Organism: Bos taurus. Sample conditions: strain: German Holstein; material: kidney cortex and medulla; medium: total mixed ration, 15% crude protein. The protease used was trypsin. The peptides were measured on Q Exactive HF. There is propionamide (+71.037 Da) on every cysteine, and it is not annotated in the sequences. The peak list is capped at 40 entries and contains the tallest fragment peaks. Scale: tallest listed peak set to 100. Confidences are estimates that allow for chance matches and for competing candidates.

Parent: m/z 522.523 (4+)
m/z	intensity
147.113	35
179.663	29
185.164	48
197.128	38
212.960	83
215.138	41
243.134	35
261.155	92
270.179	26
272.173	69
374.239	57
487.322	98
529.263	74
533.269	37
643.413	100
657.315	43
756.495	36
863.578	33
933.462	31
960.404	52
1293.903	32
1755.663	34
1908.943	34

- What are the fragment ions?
  147.113 [y1], 215.138 [EI-CO internal], 243.134 [EI internal], 261.155 [y2], 270.179 [LGV internal], 374.239 [y3], 487.322 [y4], 529.263 [b5], 643.413 [y6], 657.315 [b6], 756.495 [y7], 960.404 [b8]

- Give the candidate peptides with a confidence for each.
  KGDEVQCEIEELGVIINK
Match probability: 99%

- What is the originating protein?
  Oxaloacetate tautomerase FAHD2B, mitochondrial (FAHD2B, Q2KIB0), residues 295 to 312; the same sequence is also encoded elsewhere (other genes: 1).

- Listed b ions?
  b5, b6 and b8.

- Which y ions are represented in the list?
  y1, y2, y3, y4, y6 and y7.